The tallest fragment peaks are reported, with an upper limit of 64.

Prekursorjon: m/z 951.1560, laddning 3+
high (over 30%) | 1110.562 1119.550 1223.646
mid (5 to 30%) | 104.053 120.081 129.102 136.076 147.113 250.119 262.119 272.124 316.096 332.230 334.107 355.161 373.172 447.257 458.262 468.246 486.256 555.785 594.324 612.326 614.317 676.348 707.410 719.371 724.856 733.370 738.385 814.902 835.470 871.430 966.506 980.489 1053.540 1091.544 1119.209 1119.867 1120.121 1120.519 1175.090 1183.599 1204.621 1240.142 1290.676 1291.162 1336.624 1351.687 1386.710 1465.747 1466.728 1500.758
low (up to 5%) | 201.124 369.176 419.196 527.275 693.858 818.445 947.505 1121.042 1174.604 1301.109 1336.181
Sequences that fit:
  GDVTLQGEKYLFNYLGSMQLFDGKK | 99%
PTMs: none
Formula: C130H199N31O39S
Theoretical neutral mass: 2850.4262 Da
Mass error: +7.0 ppm
Matched intensity: 74%
Backbone bonds with an ion: 18 of 24
Organism: Cellulophaga lytica
Precursor neutral mass: 2850.446 Da
Peaks accounted for: 1110.562: y10; 1223.646: y11; 136.076: imm(Y); 373.172: b4; 120.081: imm(F); 1204.621: b11; 468.246: b5-18; 1053.540: y9; 355.161: b4-18; 332.230: y3; 1175.090: y20-17(2+); 594.324: y5; 1091.544: b10; 707.410: y6; 814.902: b14(2+); 129.102: y1-18; 835.470: y7; 966.506: y8; 555.785: y10(2+); 733.370: b13(2+); 1183.599: y20(2+); 272.124: b3; 447.257: y4; 1386.710: y12; 612.326: y11(2+); 486.256: b5; 1351.687: b12; 104.053: imm(M); 1500.758: y13; 1240.142: y21(2+); 262.119: int. FN; 614.317: b6; 676.348: b12(2+); 147.113: y1; 458.262: a5; 724.856: b13-17(2+); 693.858: y12(2+); 818.445: y7-17; 527.275: y9(2+); 201.124: int. VT; 1121.042: b20-17(2+)

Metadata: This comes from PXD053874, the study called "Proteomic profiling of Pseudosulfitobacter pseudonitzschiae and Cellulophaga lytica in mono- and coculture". Organisms in this study: Cellulophaga lytica and Pseudosulfitobacter pseudonitzschiae. Experimental condition: material: cells from agar colonies; medium: RMAR agar (1.2% agar). The digest was prepared with trypsin. Which instrument and fragmentation? Orbitrap Exploris 480 and HCD.